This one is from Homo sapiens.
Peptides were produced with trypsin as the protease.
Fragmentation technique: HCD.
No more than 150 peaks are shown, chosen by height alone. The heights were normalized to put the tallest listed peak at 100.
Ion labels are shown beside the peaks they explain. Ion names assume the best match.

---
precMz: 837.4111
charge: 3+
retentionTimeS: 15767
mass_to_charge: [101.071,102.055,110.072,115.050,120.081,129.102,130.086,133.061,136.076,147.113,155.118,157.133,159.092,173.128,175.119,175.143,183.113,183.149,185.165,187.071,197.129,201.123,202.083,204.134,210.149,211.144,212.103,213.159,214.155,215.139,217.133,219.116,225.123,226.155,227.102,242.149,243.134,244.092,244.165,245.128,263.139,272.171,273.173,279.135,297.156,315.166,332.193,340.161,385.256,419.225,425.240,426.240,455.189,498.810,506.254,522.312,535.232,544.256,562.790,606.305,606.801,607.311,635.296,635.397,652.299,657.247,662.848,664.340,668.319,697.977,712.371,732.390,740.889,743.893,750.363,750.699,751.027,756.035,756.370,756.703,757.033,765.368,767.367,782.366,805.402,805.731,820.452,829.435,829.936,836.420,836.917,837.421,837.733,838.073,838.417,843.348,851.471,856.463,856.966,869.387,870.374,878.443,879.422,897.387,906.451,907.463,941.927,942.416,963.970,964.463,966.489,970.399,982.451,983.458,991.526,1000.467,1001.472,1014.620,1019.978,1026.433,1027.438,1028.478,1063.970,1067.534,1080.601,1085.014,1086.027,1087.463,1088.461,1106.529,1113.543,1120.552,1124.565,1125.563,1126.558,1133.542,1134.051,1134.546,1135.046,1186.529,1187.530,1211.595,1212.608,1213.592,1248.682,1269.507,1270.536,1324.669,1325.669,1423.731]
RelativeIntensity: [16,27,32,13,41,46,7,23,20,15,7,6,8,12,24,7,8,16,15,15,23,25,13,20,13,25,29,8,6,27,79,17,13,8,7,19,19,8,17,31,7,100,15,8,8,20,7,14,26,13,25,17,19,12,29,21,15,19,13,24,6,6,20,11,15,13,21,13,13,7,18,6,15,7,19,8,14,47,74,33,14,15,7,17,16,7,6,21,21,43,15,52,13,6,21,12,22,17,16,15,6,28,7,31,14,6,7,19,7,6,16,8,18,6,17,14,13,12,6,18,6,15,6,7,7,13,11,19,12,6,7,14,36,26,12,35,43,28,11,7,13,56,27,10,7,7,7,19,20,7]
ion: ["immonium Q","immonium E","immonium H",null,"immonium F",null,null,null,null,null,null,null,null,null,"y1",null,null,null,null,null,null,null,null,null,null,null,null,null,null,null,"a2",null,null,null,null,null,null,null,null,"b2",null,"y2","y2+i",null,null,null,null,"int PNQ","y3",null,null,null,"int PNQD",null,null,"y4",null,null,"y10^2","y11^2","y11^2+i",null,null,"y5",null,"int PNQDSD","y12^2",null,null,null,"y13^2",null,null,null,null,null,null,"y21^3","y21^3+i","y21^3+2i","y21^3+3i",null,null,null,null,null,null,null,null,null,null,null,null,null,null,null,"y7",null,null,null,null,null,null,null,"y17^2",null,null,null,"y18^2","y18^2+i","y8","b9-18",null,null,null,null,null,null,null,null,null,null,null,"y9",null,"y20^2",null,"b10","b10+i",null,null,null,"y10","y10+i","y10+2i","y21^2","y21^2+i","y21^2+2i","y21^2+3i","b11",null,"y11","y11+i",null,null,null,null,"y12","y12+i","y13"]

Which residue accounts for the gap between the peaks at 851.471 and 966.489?
The step is 115.018; aspartate (D) has residue mass 115.027 and matches it.

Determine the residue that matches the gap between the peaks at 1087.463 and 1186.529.
A residue mass of 99.068, that of valine (V), matches the observed gap of 99.066.

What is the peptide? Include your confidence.
PFPNQDSDSVVLSGTDSELHIPR (very strong)